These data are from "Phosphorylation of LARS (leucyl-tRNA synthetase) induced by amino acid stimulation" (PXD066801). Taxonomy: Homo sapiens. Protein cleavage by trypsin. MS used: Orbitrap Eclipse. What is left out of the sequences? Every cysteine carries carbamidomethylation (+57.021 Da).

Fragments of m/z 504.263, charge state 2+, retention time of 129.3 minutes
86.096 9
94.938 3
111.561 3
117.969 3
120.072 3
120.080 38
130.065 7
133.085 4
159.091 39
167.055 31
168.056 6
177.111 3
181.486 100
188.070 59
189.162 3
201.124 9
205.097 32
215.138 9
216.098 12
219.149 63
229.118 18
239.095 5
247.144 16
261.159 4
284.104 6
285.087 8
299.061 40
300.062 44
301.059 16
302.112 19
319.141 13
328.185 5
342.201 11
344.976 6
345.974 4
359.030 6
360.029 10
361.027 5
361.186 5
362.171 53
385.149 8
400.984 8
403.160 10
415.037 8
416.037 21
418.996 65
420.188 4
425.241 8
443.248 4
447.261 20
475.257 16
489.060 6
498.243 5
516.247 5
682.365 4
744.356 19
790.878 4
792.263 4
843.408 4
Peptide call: FVDILTNW - very high
Modifications: none | Monoisotopic mass: 1006.5124 Da | From protein: Isoleucine--tRNA ligase, cytoplasmic (IARS1, P41252) | Residues: 726-733 | Taxon: Homo sapiens | Measured neutral mass: 1006.511 Da | Termini: one end was not made by the enzyme | Order not fixed by the main ion series: F1-V2
Identified fragments:
86.096 9 Imm-L/I
94.938 3 unassigned
111.561 3 unassigned
117.969 3 unassigned
120.072 3 unassigned
120.080 38 Imm-F
130.065 7 unassigned
133.085 4 unassigned
159.091 39 Imm-W
167.055 31 unassigned
168.056 6 unassigned
177.111 3 unassigned
181.486 100 unassigned
188.070 59 unassigned
189.162 3 unassigned
201.124 9 unassigned
205.097 32 y1
215.138 9 unassigned
216.098 12 unassigned
219.149 63 a2
229.118 18 unassigned
239.095 5 unassigned
247.144 16 b2
261.159 4 unassigned
284.104 6 unassigned
285.087 8 unassigned
299.061 40 unassigned
300.062 44 unassigned
301.059 16 unassigned
302.112 19 y2-NH3
319.141 13 y2
328.185 5 int VDI
342.201 11 int DIL
344.976 6 unassigned
345.974 4 unassigned
359.030 6 unassigned
360.029 10 unassigned
361.027 5 unassigned
361.186 5 unassigned
362.171 53 b3
385.149 8 unassigned
400.984 8 unassigned
403.160 10 y3-NH3
415.037 8 unassigned
416.037 21 unassigned
418.996 65 unassigned
420.188 4 y3
425.241 8 unassigned
443.248 4 int DILT
447.261 20 a4
475.257 16 b4
489.060 6 unassigned
498.243 5 unassigned
516.247 5 y4-NH3
682.365 4 unassigned
744.356 19 y6-NH3
790.878 4 unassigned
792.263 4 unassigned
843.408 4 unassigned